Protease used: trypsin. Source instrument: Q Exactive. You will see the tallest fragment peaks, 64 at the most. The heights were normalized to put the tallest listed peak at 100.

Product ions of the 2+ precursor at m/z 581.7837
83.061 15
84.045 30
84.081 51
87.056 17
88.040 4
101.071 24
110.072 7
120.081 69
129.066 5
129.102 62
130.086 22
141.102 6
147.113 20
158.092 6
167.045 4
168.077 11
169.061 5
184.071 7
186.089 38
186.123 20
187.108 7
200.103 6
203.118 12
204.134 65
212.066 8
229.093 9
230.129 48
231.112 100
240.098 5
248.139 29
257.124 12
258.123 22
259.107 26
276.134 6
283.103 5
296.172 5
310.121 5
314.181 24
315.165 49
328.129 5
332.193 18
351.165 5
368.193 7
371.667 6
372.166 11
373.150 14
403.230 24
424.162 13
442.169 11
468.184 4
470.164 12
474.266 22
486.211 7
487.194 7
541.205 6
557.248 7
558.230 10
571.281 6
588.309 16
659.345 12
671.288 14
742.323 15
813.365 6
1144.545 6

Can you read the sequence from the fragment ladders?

The precursor is at m/z 581.7837, its charge is 2+, and its neutral mass is 1161.553 Da.

We read the y series from the C-terminus, starting from water plus a proton (19.018):
y1 147.113: +128.095 = K
y2 204.134: +57.021 = G
y3 332.193: +128.059 = Q
y4 403.230: +71.037 = A
y5 474.266: +71.036 = A
y6 588.309: +114.043 = N
y7 659.345: +71.036 = A
The last y ion falls 503.22 short of MH+, which corresponds to an unresolved gap

That gives <503.22>ANAAQGK; these steps do not settle the rest.

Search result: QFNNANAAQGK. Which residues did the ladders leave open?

503.22: QFNN, 503.213 by calculation
The peptide's calculated mass is 1161.553 Da.

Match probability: 99%
Peaks accounted for: 84.045 = imm Q-NH3, 84.081 = imm K-NH3, 87.056 = imm N, 101.071 = a1, 120.081 = imm F, 129.102 = y1-H2O, 130.086 = y1-NH3, 147.113 = y1, 186.123 = y2-H2O, 187.108 = y2-NH3, 200.103 = AQ internal, 204.134 = y2, 229.093 = NN internal, 248.139 = a2, 257.124 = ANA internal, 258.123 = b2-H2O, 259.107 = b2-NH3, 276.134 = b2, 314.181 = y3-H2O, 315.165 = y3-NH3, 332.193 = y3, 372.166 = b3-H2O, 373.150 = b3-NH3, 403.230 = y4, 474.266 = y5, 486.211 = b4-H2O, 487.194 = b4-NH3, 557.248 = b5-H2O, 558.230 = b5-NH3, 571.281 = y6-NH3, 588.309 = y6, 659.345 = y7, 671.288 = b6-H2O, 742.323 = b7-H2O, 813.365 = b8-H2O